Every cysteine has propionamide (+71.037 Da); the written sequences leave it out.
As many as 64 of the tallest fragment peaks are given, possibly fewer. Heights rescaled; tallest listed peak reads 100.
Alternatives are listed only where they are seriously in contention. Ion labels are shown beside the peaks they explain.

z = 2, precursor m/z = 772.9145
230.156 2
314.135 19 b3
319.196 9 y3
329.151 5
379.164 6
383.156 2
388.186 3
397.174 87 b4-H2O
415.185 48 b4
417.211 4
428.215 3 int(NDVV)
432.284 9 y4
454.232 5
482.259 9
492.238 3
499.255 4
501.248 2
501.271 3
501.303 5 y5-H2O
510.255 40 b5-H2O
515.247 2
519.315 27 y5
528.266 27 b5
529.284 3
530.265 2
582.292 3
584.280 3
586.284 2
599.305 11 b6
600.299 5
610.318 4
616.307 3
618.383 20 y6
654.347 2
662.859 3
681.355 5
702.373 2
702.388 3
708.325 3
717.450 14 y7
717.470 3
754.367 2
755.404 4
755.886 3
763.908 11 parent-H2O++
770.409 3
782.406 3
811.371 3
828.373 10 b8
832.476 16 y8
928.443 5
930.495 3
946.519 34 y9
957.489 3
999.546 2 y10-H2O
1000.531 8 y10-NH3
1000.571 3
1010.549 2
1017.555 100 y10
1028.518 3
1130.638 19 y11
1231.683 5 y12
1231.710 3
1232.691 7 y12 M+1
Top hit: (fo)-GVETIANDVVSLATK
Confidence: highly likely
Mods: formylation on the N-terminus
Molecular formula: C66H113N17O25
Monoisotopic mass: 1543.8094 Da
Intensity explained: 79%
Bond coverage: 10 of 14
From protein: Dihydrolipoyllysine-residue acetyltransferase component of pyruvate dehydrogenase complex, mitochondrial (DLAT, P10515)
Order not shown by the fragments: G1-E3, A13-K15

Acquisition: Species: Homo sapiens. Sample conditions: material: cerebral cortex; clinical group: chronic traumatic encephalopathy; extract: sarkosyl-insoluble fraction. Proteolysis was carried out with trypsin. The experiment used timsTOF Pro as its mass spectrometer.